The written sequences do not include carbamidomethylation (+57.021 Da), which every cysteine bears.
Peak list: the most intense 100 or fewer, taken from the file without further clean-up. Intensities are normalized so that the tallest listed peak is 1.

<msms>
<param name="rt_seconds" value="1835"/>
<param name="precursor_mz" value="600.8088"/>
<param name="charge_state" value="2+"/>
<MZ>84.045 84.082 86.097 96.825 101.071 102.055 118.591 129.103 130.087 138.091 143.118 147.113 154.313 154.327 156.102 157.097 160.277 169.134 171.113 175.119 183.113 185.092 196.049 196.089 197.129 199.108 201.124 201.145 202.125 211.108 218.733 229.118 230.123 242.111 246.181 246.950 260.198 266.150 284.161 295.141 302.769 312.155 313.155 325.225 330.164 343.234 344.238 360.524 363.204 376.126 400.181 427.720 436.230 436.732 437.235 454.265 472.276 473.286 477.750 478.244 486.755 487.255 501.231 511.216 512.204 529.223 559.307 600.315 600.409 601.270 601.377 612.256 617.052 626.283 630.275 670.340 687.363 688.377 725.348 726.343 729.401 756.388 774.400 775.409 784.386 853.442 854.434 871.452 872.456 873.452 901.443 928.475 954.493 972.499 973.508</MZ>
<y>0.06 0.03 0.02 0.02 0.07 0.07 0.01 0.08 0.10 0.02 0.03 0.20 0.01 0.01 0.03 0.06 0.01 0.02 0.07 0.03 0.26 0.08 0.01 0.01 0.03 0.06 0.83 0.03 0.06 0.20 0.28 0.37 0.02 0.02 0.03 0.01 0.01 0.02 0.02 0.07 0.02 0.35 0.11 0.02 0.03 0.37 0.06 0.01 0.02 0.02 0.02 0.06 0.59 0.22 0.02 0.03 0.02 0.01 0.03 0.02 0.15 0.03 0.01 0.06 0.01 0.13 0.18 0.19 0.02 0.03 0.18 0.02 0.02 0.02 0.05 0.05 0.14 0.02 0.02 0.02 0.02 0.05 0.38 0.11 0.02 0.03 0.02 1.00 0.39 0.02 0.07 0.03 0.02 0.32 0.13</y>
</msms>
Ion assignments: 84.045 [Imm-E-H2O], 84.082 [Imm-K-NH3], 101.071 [Imm-Q], 102.055 [a1], 129.103 [y1-H2O], 130.087 [y1-NH3], 147.113 [y1], 157.097 [int(PS-CO)], 169.134 [int(PV-CO)], 171.113 [int(TP-CO)], 185.092 [int(PS)], 197.129 [int(PV)], 199.108 [int(TP)], 201.124 [a2], 202.125 [a2 13C], 211.108 [b2-H2O], 229.118 [b2], 230.123 [b2 13C], 246.181 [y2], 312.155 [b3-H2O], 325.225 [y3-H2O], 330.164 [b3], 343.234 [y3], 344.238 [y3 13C], 400.181 [int(PSQS)], 427.720 [y8-NH3++], 436.230 [y8++], 436.732 [y8++ 13C], 437.235 [y8++ 13C2], 454.265 [y4-H2O], 472.276 [y4], 477.750 [y9-H2O++], 478.244 [y9-NH3++], 486.755 [y9++], 487.255 [y9++ 13C], 529.223 [int(PSQSE)], 559.307 [y5], 670.340 [y6-NH3], 687.363 [y6], 756.388 [y7-H2O], 774.400 [y7], 775.409 [y7 13C], 853.442 [y8-H2O], 854.434 [y8-NH3], 871.452 [y8], 872.456 [y8 13C], 873.452 [y8 13C2], 954.493 [y9-H2O], 972.499 [y9], 973.508 [y9 13C]
Candidates:
* EVTPSQSEPVK: confident
Formula: C51H85N13O20; Error: -0.3 ppm; Bond coverage: 9 of 10; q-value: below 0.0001; Protein's organism: Drosophila melanogaster; Measured neutral mass: 1199.603 Da; Order taken from the database: E1-V2

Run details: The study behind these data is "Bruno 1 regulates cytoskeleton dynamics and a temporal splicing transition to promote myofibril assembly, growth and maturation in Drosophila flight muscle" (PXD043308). Source species: Drosophila melanogaster. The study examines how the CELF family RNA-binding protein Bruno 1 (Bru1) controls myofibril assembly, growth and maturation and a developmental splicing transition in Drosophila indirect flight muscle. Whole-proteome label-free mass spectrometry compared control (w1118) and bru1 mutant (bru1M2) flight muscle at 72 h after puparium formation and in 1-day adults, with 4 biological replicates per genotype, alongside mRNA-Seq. Sample details: material: flight muscle. The digest was prepared with trypsin. Instrument: Q Exactive HF; fragmentation: HCD.